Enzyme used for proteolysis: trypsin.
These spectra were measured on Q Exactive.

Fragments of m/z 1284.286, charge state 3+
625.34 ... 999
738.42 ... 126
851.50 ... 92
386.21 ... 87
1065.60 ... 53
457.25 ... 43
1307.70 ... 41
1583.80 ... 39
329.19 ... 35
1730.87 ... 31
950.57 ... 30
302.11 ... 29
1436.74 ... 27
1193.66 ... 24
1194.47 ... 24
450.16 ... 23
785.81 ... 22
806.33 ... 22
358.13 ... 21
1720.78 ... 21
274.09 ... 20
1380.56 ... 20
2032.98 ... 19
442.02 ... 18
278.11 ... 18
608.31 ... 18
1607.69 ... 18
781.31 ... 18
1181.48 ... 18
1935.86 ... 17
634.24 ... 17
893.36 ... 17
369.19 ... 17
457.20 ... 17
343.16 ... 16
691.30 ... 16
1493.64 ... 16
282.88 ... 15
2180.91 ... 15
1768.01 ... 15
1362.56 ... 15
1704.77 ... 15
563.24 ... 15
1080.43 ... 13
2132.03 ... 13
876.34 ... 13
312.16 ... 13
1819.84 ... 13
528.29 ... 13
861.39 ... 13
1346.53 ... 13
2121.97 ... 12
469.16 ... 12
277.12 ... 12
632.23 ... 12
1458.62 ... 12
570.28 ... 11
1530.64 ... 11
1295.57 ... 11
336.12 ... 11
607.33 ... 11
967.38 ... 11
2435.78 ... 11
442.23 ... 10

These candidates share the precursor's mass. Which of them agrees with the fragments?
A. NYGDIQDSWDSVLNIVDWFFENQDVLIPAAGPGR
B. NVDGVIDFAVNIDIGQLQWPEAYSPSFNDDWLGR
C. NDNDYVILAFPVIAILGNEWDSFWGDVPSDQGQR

Candidate A: NYGDIQDSWDSVLNIVDWFFENQDVLIPAAGPGR.

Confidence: 99%
Ion assignments:
m/z 277.12: FE internal
m/z 278.11: b2
m/z 302.11: WD internal
m/z 312.16: y3-NH3
m/z 329.19: y3
m/z 336.12: YGD internal
m/z 343.16: QDV internal
m/z 358.13: NQD internal
m/z 369.19: y4-NH3
m/z 386.21: y4
m/z 442.23: NIVD internal
m/z 450.16: b4
m/z 457.20: NQDV internal
m/z 457.25: y5
m/z 528.29: y6
m/z 563.24: b5
m/z 608.31: y7-NH3
m/z 625.34: y7
m/z 691.30: b6
m/z 738.42: y8
m/z 806.33: b7
m/z 851.50: y9
m/z 876.34: b8-NH3
m/z 893.36: b8
m/z 950.57: y10
m/z 1065.60: y11
m/z 1193.66: y12
m/z 1194.47: b10
m/z 1307.70: y13
m/z 1362.56: b12-H2O
m/z 1380.56: b12
m/z 1436.74: y14
m/z 1493.64: b13
m/z 1583.80: y15
m/z 1607.69: b14
m/z 1720.78: b15
m/z 1730.87: y16
m/z 1819.84: b16